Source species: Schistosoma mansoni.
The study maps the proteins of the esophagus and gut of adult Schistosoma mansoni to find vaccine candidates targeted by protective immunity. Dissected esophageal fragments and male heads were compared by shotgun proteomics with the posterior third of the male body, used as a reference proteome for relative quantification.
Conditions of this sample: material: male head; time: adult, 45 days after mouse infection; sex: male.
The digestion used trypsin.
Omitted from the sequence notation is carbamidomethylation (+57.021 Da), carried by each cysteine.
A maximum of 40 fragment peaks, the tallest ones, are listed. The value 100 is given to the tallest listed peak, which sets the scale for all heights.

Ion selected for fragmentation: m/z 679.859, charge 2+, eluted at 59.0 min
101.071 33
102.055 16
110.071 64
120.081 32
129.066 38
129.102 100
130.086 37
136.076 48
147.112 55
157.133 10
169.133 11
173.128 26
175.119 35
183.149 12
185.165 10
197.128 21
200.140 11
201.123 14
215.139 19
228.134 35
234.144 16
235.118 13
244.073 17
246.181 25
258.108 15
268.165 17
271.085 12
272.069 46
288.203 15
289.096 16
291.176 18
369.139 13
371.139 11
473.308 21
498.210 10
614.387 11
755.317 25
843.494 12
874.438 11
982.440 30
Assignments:
101.071  a1
102.055  immonium E
129.102  y1-H2O
130.086  y1-NH3
147.112  y1
246.181  y2
271.085  b2-H2O
272.069  b2-NH3
289.096  b2
371.139  b3-NH3
473.308  y4
498.210  b4-H2O
755.317  b6-H2O
843.494  y7
982.440  b8-H2O
Candidates, best first: {"QCVQEQINIVK": "99%"}
Formula: C57H99N17O19S
Calculated monoisotopic mass: 1357.7024 Da
Bonds covered: 5 of 10
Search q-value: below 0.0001
Species: Schistosoma mansoni
Neutral mass: 1357.703 Da
Residues whose order the peaks leave open: Q1-C2, V3-Q4, E5-I7, N8-I9